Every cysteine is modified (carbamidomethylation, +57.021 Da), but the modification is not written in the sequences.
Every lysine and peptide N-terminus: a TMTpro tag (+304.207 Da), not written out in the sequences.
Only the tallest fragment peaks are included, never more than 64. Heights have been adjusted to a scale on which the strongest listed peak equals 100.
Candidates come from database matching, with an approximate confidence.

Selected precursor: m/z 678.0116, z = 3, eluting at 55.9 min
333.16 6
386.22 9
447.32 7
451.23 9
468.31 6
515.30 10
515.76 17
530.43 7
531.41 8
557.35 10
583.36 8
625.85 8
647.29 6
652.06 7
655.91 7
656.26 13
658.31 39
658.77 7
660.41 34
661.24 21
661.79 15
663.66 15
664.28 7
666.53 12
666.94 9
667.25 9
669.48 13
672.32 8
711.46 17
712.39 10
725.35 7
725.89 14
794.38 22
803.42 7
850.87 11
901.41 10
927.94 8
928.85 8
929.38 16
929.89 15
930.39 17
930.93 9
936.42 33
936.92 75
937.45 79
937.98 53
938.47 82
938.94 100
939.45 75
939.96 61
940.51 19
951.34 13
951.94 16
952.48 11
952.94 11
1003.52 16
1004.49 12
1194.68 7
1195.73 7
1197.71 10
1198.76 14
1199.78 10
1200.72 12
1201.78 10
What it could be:
  YFREEYEQHITGR (90%)
Modifications: only the fixed ones
Calculated monoisotopic mass: 2031.0135 Da
Precursor error: -0.2 ppm
Matched intensity: 12%
Bond coverage: 8 of 12
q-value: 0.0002
From protein: NADH-quinone oxidoreductase subunit F (KY5_4712, A0A291QD61)
Protein positions: 417-429
Species: Streptomyces formicae
Annotated peaks:
333.16	y3
386.22	b3(2+)
468.31	b1
515.30	b5(2+)
583.36	y5
661.79	b7(2+)
672.32	p-18(3+)
711.46	y6
725.35	b8(2+)
850.87	b10(2+)
901.41	b11(2+)
929.38	b12(2+)
1003.52	y8
1004.49	y8 13C

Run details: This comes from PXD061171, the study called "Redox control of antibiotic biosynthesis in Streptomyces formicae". Species: Streptomyces formicae. Recorded for this sample: material: whole-cell biomass; medium: SFM agar; time: 5 days growth. Proteolysis was carried out with trypsin. Run on Orbitrap Eclipse, fragmented with CID. MS2 resolution: low (0.5 m/z tolerance).